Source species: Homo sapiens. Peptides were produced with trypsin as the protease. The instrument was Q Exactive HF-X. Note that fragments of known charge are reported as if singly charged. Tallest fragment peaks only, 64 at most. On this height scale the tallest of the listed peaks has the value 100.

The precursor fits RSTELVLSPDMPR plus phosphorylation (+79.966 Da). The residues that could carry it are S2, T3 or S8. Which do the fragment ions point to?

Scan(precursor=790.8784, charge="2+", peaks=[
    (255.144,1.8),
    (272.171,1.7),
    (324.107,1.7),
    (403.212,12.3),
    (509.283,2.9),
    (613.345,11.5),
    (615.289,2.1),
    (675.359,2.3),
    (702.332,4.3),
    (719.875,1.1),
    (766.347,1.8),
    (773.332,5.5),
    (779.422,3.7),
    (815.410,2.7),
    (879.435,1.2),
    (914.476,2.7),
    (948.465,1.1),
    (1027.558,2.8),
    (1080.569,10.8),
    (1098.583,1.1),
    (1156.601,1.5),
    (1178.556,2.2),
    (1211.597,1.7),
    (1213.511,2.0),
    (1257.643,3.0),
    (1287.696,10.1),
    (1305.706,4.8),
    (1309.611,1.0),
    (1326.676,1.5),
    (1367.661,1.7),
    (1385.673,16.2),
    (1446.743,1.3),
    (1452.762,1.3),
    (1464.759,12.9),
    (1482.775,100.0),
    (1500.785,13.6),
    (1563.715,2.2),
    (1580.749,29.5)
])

Checked against b2 at 324.107 and y11 at 1257.643: S2 fits, no fit for T3. There is a fit between y6 at 702.332, y9 at 1027.558 and y11 at 1257.643 and S2, and none between y6 at 702.332, y9 at 1027.558 and y11 at 1257.643 and S8. The modified site is S2, giving RS[Phospho]TELVLSPDMPR.

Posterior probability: 95%
Peaks accounted for:
  272.171 y2
  403.212 y3
  615.289 y5
  702.332 y6
  815.410 y7
  914.476 y8
  1027.558 y9
  1156.601 y10
  1257.643 y11
  324.107 b2
  766.347 b6
  879.435 b7
  1178.556 b10
  255.144 y2-NH3
  1326.676 y12-H3PO4
  948.465 b8-H2O
  1080.569 b10-H3PO4
  1211.597 b11-H3PO4
  1580.749 prec